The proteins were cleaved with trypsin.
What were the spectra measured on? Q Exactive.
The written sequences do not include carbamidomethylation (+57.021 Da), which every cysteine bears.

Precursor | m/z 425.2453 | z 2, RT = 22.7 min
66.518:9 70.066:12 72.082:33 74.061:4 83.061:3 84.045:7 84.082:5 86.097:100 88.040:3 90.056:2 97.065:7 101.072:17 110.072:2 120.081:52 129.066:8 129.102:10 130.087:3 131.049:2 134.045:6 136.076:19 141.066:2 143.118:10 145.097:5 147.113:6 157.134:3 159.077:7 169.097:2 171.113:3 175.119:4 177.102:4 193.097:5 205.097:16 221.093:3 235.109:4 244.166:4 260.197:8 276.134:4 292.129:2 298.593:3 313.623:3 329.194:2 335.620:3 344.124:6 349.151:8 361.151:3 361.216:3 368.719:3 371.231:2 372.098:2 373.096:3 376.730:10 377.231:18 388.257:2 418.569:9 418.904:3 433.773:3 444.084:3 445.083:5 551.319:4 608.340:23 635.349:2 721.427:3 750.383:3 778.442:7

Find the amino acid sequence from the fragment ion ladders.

The precursor appears at m/z 425.2453 with charge 2+; its neutral mass is 848.476 Da.

y ions: C-terminus first, starting mass water plus a proton (19.018):
y1 147.113: +128.095 = K
y2 260.197: +113.084 = L/I
y3 388.257: +128.060 = Q
y4 551.319: +163.062 = Y
y5 608.340: +57.021 = G
y6 721.427: +113.087 = L/I
y7 778.442: +57.015 = G
Beyond the last y ion, up to the whole peptide (MH+): 71.04 = A

The spectrum is assigned to AGLGYQLK, calculated mass 848.476 Da. Telling L from I takes more than these masses.

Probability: 99%
What each peak is:
147.113	y1
260.197	y2
388.257	y3
551.319	y4
608.340	y5
721.427	y6
361.216	y6^2
778.442	y7
129.066	b2
129.102	y1-H2O
130.087	y1-NH3
371.231	y3-NH3
101.072	a2
349.151	GYQ internal
84.045	imm. Q-NH3
84.082	imm. K-NH3
86.097	imm. L/I
136.076	imm. Y